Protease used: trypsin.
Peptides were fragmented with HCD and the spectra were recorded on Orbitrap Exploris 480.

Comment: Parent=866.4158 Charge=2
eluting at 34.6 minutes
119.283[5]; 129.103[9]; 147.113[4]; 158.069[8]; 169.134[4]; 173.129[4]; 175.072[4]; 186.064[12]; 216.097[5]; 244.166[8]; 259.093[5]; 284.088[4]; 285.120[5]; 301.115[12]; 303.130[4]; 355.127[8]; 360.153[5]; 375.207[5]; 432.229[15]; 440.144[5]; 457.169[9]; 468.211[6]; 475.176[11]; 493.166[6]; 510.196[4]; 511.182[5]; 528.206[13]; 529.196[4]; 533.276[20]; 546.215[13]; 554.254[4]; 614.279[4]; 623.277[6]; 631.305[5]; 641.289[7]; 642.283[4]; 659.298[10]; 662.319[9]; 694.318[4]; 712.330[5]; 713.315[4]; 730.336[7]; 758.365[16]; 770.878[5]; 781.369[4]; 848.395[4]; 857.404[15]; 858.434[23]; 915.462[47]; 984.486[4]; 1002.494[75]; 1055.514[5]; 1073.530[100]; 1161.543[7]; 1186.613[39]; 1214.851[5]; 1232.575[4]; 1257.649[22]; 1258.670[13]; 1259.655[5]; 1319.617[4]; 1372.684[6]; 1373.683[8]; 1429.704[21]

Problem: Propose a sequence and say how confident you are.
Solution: SSQGDALASGPVETGPMK 99%

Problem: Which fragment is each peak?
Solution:
- 129.10: y1-H2O
- 147.11: y1
- 175.07: b2
- 216.10: SQ internal
- 285.12: b3-H2O
- 301.12: QGD internal
- 303.13: b3
- 360.15: b4
- 375.21: y3
- 432.23: y4
- 457.17: b5-H2O
- 475.18: b5
- 528.21: b6-H2O
- 529.20: b6-NH3
- 533.28: y5
- 546.22: b6
- 631.31: a7
- 641.29: b7-H2O
- 659.30: b7
- 662.32: y6
- 712.33: b8-H2O
- 713.32: b8-NH3
- 730.34: b8
- 770.88: y16-NH3^2+
- 857.40: precursor-H2O^2+
- 858.43: y8
- 915.46: y9
- 984.49: y10-H2O
- 1002.49: y10
- 1055.51: y11-H2O
- 1073.53: y11
- 1186.61: y12
- 1257.65: y13
- 1372.68: y14
- 1373.68: y14 iso1
- 1429.70: y15

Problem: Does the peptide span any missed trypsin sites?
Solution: None.

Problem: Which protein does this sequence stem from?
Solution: Serine/threonine-protein kinase mTOR (Mtor, Q9JLN9), residues 1239 to 1256.

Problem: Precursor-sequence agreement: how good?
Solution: Computed m/z 866.4145, giving +1.5 ppm error.